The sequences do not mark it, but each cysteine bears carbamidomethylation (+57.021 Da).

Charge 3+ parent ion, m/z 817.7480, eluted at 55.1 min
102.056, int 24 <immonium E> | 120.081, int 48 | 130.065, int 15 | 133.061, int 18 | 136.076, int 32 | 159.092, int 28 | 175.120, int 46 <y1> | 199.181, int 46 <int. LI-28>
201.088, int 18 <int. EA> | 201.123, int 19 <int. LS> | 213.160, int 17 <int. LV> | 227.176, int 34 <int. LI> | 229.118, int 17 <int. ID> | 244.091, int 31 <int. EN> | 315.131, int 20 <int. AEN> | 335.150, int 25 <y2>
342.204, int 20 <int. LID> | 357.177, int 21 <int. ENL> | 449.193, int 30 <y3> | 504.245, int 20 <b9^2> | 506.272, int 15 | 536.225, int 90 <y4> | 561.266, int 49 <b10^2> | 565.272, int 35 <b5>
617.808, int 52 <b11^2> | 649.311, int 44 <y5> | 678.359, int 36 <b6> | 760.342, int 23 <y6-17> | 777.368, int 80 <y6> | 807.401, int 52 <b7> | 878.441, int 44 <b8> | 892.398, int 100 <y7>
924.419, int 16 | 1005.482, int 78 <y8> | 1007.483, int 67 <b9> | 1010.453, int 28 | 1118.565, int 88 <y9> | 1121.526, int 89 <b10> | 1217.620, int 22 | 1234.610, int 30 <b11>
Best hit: NAIHELEAENLVLIDQLSNCR, probability 0.99
PTMs: only the fixed ones
Monoisotopic mass: 2450.2224 Da
Precursor error: -0.1 ppm
Matched intensity: 86%
Organism: Homo sapiens
Measured neutral mass: 2450.222 Da

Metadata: The analysed material came from Homo sapiens. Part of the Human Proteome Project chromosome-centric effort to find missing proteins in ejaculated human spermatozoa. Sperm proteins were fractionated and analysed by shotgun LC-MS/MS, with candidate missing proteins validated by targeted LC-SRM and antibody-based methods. Sample details: material: ejaculated spermatozoa. Protease for the digest: trypsin. Fragmentation: HCD.